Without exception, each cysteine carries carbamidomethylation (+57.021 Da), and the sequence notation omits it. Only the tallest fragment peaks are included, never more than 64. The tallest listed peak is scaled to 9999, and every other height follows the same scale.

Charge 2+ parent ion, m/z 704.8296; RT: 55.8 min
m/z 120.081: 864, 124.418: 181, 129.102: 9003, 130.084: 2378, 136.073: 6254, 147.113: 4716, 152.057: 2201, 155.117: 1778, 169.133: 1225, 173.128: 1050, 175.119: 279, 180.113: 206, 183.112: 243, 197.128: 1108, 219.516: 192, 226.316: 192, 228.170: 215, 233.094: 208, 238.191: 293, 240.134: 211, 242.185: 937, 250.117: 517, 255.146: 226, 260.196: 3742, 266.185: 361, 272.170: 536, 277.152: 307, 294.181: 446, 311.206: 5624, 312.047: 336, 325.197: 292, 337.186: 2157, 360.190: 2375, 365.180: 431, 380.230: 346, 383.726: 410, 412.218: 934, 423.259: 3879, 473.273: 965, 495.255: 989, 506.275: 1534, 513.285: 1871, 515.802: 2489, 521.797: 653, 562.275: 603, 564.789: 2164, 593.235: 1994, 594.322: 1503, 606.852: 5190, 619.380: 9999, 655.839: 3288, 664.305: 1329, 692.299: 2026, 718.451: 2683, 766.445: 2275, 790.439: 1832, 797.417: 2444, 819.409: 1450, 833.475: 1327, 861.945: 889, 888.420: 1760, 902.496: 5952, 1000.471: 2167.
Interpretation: S(ph)IKS(ph)DVPVYLK, 0.99
Modified residues: phosphorylation on S1 and phosphorylation on S4 | Matched intensity: 68% | Bonds covered: 8 of 10 | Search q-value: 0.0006 | From protein: Centrosomal protein of 170 kDa (CEP170, Q5SW79) | Taxon: Homo sapiens | Measured neutral mass: 1407.645 Da | Residues the ladder does not order: S1-I2, P7-V8
Peak labels:
y1-18 129.102
y1-17 130.084
immonium Y 136.073
y1 147.113
int VP-28 169.133
b2-98 183.112
int VP 197.128
y2-18 242.185
y2 260.196
int YL 277.152
b3-98 311.206
int PVY 360.190
y3 423.259
int PVYL 473.273
y9-98(2+) 515.802
y9(2+) 564.789
b5-98 593.235
y5 619.380
precursor-98(2+) 655.839
b6-98 692.299
y6 718.451
y7 833.475
b8-98 888.420
y8-98 902.496
y8 1000.471

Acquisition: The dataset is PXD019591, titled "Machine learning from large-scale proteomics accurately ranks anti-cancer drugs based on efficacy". Organism(s): Homo sapiens. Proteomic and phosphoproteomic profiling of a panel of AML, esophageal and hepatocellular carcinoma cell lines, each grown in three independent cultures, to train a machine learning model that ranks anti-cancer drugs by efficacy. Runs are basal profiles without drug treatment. The sample: material: cancer cell line. The proteins underwent trypsin digestion. Which instrument? Q Exactive Plus.